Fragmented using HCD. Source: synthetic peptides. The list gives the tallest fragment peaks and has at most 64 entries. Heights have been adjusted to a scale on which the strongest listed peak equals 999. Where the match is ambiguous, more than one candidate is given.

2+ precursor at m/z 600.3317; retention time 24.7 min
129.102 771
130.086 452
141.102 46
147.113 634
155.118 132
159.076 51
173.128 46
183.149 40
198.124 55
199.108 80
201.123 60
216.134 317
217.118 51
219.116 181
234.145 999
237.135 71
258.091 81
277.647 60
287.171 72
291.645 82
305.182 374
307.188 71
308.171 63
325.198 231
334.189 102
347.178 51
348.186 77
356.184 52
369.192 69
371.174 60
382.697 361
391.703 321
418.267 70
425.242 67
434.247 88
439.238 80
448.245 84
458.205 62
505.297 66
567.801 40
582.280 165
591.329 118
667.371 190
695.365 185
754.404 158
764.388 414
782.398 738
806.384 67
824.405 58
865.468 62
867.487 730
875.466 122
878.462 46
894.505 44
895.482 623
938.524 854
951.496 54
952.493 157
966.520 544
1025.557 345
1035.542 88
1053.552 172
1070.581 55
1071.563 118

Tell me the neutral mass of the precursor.
The m/z less the proton mass (1.00728), all multiplied by 2, is 1198.649 Da.

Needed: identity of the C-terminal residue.
K = lysine.

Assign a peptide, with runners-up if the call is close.
APRPC[+57.0215]LSLASK
Estimated confidence: 0.99

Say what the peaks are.
129.102 (y1-H2O), 130.086 (y1-NH3), 141.102 (a2), 147.113 (y1), 159.076 (AS internal), 173.128 (LS-CO internal), 201.123 (LS internal), 216.134 (y2-H2O), 217.118 (y2-NH3), 234.145 (y2), 258.091 (PC[+57.0215] internal), 287.171 (y3-H2O), 291.645 (b5²⁺), 305.182 (y3), 307.188 (b3-H2O), 308.171 (b3-NH3), 325.198 (b3), 348.186 (b6²⁺), 371.174 (PC[+57.0215]L internal), 382.697 (b7-H2O²⁺), 391.703 (b7²⁺), 418.267 (y4), 439.238 (b8-H2O²⁺), 448.245 (b8²⁺), 458.205 (PC[+57.0215]LS internal), 505.297 (y5), 582.280 (b5), 591.329 (p-H2O²⁺), 667.371 (a6), 695.365 (b6), 754.404 (a7), 764.388 (b7-H2O), 782.398 (b7), 867.487 (a8), 875.466 (y8), 878.462 (b8-NH3), 895.482 (b8), 938.524 (a9), 966.520 (b9), 1025.557 (a10), 1035.542 (b10-H2O), 1053.552 (b10)

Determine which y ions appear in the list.
y1, y2, y3, y4, y5 and y8.